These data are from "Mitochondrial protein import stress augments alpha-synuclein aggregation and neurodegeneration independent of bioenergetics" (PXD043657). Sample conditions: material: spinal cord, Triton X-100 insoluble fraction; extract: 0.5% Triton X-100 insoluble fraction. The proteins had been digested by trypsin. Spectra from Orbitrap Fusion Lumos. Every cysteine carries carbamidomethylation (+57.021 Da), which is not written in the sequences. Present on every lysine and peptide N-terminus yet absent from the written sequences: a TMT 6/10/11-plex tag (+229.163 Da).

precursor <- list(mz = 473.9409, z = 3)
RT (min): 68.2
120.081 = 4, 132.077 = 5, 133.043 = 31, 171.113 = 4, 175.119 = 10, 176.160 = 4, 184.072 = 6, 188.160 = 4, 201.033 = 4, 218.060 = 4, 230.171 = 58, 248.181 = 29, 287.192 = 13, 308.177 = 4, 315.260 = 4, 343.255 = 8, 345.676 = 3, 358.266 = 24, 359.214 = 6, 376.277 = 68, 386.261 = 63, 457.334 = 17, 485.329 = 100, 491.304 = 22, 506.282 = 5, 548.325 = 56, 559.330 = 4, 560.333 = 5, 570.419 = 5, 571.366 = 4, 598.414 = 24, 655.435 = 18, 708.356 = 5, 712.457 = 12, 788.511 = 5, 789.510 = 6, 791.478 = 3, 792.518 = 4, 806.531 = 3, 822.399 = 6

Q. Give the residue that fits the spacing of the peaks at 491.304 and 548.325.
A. The two peaks differ by 57.021; this matches glycine (G), residue mass 57.021.

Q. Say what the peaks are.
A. y(1) = 376.277, y(2) = 491.304, y(3) = 548.325, y(4) = 708.356, y(6) = 822.399, b(1) = 287.192, b(2) = 386.261, b(3) = 485.329, b(4) = 598.414, b(5) = 655.435, b(6) = 712.457, y(4)-H2O++ = 345.676, a(2) = 358.266, a(3) = 457.334, a(4) = 570.419, LG internal = 171.113, GC internal = 218.060, imm. C(cam) = 133.043, intact tag = 230.171

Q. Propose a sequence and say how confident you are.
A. GVVLGGCGDK - 99%

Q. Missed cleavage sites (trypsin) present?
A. Zero missed sites.